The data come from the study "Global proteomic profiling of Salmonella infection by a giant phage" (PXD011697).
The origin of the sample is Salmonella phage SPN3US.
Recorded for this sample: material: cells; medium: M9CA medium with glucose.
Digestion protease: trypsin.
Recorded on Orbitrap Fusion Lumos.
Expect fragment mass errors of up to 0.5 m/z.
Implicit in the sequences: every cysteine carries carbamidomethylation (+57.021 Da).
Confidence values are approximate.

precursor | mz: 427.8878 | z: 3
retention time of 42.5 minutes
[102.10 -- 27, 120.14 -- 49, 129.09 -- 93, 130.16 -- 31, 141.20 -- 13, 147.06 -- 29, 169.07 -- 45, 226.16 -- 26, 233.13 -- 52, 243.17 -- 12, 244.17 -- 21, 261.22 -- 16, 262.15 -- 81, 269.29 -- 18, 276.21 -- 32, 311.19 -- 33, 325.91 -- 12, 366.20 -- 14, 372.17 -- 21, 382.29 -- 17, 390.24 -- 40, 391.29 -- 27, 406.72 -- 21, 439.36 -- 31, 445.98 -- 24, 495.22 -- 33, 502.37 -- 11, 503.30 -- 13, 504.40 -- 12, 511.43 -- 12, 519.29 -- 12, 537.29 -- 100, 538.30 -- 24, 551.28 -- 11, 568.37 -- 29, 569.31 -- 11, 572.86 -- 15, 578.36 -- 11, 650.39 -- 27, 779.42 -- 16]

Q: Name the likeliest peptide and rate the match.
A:
- M[+15.9949]INQEIFKDK, 0.99

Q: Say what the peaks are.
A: 120.14 -> imm. F | 129.09 -> y1-H2O | 147.06 -> y1 | 233.13 -> a2 | 244.17 -> y2-H2O | 261.22 -> b2 | 262.15 -> y2 | 269.29 -> y4^2 | 325.91 -> y5^2 | 390.24 -> y3 | 503.30 -> b4 | 511.43 -> y8^2 | 519.29 -> y4-H2O | 537.29 -> y4 | 538.30 -> y4 iso1 | 650.39 -> y5 | 779.42 -> y6